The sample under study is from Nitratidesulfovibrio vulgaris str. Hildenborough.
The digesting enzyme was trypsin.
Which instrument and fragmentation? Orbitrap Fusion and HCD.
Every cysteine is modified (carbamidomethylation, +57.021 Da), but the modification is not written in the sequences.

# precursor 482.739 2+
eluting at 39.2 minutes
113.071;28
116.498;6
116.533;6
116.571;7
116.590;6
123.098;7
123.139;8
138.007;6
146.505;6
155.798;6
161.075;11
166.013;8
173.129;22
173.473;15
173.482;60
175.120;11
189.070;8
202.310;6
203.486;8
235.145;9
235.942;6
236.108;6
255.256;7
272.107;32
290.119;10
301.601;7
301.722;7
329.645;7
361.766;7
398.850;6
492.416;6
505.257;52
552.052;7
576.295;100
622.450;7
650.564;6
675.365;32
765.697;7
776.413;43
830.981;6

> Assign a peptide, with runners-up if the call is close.
GMTVAGLCR
Match confidence: 99%
Alternative assignments: none found

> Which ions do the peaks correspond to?
161.075  a2+
175.120  y1+
189.070  b2+
272.107  b3-H2O+
290.119  b3+
505.257  y4+
576.295  y5+
675.365  y6+
776.413  y7+